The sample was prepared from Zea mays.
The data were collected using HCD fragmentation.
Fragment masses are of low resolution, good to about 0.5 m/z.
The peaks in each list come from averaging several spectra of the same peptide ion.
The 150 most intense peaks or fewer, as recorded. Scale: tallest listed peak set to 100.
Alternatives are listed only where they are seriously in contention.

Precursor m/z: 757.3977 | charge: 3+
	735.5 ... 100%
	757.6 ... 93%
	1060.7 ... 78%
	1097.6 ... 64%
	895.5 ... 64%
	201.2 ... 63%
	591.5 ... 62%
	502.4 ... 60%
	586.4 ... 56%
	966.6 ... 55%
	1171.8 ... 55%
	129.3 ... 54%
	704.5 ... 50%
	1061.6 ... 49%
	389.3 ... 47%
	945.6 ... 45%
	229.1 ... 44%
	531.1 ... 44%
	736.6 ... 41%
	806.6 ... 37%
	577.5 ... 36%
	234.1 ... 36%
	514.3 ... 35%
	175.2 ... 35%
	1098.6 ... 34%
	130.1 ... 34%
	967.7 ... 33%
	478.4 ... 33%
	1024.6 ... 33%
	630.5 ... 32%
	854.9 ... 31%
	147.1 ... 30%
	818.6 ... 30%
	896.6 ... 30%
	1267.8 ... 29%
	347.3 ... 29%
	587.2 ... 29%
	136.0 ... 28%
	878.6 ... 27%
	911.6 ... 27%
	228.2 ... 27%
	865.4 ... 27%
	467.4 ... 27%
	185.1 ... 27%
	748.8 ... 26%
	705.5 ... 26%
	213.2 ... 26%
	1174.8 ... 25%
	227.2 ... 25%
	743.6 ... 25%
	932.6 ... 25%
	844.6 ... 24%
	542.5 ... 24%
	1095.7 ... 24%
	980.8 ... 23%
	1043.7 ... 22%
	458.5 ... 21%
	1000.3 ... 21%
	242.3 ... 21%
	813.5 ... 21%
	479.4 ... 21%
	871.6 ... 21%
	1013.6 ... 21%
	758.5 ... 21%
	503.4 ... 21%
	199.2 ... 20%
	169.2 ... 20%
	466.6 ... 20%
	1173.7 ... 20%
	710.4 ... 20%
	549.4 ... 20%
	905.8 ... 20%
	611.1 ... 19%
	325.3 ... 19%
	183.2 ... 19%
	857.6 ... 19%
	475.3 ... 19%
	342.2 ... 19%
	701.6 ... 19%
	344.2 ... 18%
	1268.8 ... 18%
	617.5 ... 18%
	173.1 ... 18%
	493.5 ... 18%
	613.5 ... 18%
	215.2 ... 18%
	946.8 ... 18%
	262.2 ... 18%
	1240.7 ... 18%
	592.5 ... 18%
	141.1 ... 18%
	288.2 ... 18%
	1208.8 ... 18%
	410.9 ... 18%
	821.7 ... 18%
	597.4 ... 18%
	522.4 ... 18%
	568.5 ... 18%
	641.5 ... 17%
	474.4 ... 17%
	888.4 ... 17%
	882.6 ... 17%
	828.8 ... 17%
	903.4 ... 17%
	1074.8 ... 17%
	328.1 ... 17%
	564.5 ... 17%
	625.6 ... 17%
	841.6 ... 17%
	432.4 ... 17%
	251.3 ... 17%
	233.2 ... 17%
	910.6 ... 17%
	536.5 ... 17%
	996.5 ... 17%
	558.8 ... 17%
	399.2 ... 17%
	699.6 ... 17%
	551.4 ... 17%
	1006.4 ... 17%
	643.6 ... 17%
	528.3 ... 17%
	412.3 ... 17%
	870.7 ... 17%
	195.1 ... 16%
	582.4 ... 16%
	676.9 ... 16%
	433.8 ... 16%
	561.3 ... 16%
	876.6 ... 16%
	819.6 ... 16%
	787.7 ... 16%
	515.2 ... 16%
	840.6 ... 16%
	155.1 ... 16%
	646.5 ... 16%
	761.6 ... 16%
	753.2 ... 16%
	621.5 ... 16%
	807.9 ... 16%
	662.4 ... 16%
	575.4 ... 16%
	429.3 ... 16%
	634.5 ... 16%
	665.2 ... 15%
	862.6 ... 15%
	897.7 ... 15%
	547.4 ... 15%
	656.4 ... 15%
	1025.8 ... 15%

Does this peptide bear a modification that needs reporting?
Yes; carbamidomethylation on C14.

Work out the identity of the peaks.
y1 at 147.1; y2 at 234.1; y3 at 347.3; y4 at 475.3; y6 at 735.5; y7 at 895.5; y8 at 966.6; y9 at 1097.6; y11 at 1267.8; y11²⁺ at 634.5; y15²⁺ at 840.6; b2 at 251.3; b3²⁺ at 183.2; b4 at 478.4; b5 at 591.5; b6 at 704.5; b7 at 818.6; b8 at 932.6; b9²⁺ at 502.4; b10 at 1060.7; b10²⁺ at 531.1; b11 at 1173.7; b2-H2O at 233.2; b5 M+1 at 592.5; b6 M+1 at 705.5; y6 M+1 at 736.6; b7 M+1 at 819.6; y7 M+1 at 896.6; y8 M+1 at 967.7; b10 M+1 at 1061.6; y9 M+1 at 1098.6; y11 M+1 at 1268.8

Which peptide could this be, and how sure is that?
#1 HLNLLINNAGIMAC[Carbamidomethyl]PYQLSK, probability 0.99

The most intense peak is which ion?
That's y6 at m/z 735.5, in other words the last 6 residues (PYQLSK), charge 1+.